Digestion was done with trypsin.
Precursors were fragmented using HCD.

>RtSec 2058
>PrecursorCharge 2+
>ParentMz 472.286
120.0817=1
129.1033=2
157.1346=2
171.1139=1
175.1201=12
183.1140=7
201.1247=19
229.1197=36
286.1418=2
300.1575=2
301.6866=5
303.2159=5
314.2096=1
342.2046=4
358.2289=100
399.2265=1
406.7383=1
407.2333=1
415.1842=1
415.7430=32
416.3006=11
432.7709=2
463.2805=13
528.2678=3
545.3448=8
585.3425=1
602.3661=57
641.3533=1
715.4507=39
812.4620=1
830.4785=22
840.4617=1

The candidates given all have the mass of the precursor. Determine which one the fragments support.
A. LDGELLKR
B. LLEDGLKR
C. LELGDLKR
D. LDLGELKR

D
The b and y ion matches total 12 for A, 7 for B, 7 for C and 15 for D.

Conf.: 99%
Fragment matches:
358.2289: y6^2+
602.3661: y5
715.4507: y6
229.1197: b2
415.7430: y7^2+
830.4785: y7
201.1247: a2
463.2805: prec-H2O^2+
175.1201: y1
416.3006: y3
545.3448: y4
301.6866: y5^2+
303.2159: y2
342.2046: b3
528.2678: b5
300.1575: LGE internal
286.1418: DLG internal
171.1139: LG internal
399.2265: b4
406.7383: y7-H2O^2+
585.3425: y5-NH3
415.1842: DLGE internal
641.3533: b6
314.2096: a3
812.4620: y7-H2O
407.2333: y7-NH3^2+